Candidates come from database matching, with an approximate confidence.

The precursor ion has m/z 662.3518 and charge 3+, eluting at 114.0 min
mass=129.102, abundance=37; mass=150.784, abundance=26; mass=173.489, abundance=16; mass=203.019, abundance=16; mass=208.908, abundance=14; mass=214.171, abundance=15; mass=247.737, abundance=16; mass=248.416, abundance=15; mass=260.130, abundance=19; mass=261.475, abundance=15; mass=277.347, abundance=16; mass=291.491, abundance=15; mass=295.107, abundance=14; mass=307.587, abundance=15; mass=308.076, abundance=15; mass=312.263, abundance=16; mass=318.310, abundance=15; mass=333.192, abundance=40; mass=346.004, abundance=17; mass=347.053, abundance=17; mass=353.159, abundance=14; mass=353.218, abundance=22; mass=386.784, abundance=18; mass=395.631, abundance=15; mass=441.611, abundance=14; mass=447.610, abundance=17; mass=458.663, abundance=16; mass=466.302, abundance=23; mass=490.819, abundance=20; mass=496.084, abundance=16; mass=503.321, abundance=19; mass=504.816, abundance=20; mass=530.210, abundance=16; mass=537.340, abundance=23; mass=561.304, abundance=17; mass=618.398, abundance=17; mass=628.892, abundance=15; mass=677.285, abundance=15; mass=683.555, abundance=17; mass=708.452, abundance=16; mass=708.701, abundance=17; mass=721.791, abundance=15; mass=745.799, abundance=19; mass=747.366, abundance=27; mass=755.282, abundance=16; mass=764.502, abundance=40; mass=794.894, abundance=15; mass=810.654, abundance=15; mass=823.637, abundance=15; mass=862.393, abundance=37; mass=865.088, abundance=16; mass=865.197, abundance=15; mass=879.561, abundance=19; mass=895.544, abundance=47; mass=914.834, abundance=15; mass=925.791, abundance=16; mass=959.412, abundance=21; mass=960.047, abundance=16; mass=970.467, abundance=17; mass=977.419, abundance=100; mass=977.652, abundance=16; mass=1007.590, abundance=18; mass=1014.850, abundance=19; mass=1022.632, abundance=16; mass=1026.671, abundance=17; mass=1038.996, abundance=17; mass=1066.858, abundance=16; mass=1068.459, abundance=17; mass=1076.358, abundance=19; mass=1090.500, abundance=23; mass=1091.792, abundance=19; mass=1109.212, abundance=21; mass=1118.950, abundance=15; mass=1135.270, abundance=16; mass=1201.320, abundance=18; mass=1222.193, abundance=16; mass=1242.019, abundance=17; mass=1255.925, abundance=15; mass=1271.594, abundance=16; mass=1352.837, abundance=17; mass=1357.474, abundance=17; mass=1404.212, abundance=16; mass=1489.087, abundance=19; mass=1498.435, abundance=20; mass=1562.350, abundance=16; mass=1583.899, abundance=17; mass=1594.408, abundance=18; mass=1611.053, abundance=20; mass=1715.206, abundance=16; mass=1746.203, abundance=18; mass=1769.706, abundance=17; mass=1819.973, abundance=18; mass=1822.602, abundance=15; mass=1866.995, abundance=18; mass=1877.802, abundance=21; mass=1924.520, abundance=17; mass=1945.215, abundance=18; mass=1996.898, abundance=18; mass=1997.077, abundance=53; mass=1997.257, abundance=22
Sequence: VKPVGVLAMIDDGELDWK - highly likely
Chemical formula: C90H145N21O27S
Calculated mass: 1984.0339 Da
Matched intensity: 21%
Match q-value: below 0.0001
Source protein: Soluble inorganic pyrophosphatase 1, chloroplastic (ppa1, Q93Y52)
Observed mass: 1984.034 Da
Residues the ladder does not order: V1-A8, G13-E14, L15-D16, W17-K18
Explained peaks:
333.192	y2
561.304	y4
747.366	y6
862.393	y7
977.419	y8
1090.500	y9
764.502	b8
895.544	b9
504.816	b10(2+)
129.102	y1-18
959.412	y8-18

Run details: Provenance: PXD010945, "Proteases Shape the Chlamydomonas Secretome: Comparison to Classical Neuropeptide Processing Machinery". The sample under study is from Chlamydomonas reinhardtii. Sample conditions: material: soluble secretome of mating gametes; extract: SDS-PAGE gel slice, tryptic digest. The sample was digested using trypsin. The mass spectrometer was Orbitrap Fusion.